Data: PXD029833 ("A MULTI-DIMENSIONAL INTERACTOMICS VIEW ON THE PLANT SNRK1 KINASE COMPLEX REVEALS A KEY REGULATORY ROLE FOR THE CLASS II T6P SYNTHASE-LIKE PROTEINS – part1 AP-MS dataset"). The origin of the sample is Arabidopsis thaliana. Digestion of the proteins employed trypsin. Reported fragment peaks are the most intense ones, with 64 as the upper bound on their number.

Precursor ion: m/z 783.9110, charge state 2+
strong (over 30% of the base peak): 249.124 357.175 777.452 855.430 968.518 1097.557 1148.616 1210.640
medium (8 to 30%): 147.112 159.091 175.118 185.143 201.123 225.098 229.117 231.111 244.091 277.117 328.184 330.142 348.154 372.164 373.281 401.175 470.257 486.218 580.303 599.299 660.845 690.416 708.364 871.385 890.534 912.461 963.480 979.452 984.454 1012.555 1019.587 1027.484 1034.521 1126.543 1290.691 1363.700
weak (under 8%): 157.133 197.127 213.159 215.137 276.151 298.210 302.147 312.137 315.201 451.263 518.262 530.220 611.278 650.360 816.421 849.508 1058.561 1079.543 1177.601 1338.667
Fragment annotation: 777.452 y7, 249.124 a2, 1148.616 y10, 330.142 b3-H2O, 890.534 y8, 1290.691 y12, 147.112 y1, 277.117 b2, 401.175 b4-H2O, 690.416 y6, 348.154 b3, 373.281 y3, 530.220 b5-H2O
Top hit: EFAAEEISSMVLIK (confidence 85%); alternatively something else (confidence 15%)
Molecular formula: C70H115N15O23S; Precursor error: +4.1 ppm; Measured neutral mass: 1565.807 Da
Likely interfering peptide: IDQLEIFQEYLR [z=2] - 175.118 y1, 229.117 b2, 357.175 b3, 451.263 y3, 470.257 b4, 580.303 y4, 599.299 b5, 708.364 y5, 855.430 y6, 968.518 y7, 1097.557 y8, 1210.640 y9